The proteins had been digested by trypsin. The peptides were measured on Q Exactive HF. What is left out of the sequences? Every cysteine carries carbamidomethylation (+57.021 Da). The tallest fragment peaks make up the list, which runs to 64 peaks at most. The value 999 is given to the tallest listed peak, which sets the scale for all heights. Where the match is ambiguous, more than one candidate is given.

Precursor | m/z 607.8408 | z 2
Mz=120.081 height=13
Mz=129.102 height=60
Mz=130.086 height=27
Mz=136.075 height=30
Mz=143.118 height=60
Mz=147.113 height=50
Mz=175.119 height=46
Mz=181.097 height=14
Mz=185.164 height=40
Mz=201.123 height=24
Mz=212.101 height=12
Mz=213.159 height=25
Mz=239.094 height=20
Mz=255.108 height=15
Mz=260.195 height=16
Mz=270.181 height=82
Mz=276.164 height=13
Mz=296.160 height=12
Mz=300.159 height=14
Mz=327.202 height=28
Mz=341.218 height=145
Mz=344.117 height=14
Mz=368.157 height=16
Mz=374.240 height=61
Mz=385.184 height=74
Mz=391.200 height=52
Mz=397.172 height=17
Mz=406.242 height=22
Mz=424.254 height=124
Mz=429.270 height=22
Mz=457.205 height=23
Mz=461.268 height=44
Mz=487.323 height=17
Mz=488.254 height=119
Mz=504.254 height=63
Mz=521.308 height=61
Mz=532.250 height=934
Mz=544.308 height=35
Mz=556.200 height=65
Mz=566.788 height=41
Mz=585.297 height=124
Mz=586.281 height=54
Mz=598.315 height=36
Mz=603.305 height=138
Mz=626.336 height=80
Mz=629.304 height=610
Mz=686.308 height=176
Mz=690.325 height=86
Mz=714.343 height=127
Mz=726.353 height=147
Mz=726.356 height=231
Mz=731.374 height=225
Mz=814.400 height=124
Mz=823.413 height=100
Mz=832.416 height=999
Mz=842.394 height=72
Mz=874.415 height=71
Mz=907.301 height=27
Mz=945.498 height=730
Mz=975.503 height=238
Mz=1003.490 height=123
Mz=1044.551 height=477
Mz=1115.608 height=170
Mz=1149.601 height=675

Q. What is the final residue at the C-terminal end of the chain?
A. Lysine, i.e. K.

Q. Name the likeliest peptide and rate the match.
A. VAVLTQNDNIK
Match confidence: confident

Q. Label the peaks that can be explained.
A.
147.113 y1
260.195 y2
374.240 y3
603.305 y5
731.374 y6
832.416 y7
945.498 y8
1044.551 y9
1115.608 y10
270.181 b3
129.102 y1-H2O
130.086 y1-NH3
585.297 y5-H2O
586.281 y5-NH3
714.343 y6-NH3
814.400 y7-H2O
143.118 a2
185.164 VL-CO internal
213.159 VL internal
344.117 NDN internal
457.205 NDNI internal

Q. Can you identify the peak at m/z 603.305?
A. m/z 603.305 is y5: the last 5 residues (NDNIK), charge 1+.

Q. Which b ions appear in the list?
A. b3.

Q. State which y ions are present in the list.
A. y1, y2, y3, y5, y6, y7, y8, y9 and y10.

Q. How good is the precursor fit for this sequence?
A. The calculated m/z is 607.8406, so the error is +0.3 ppm.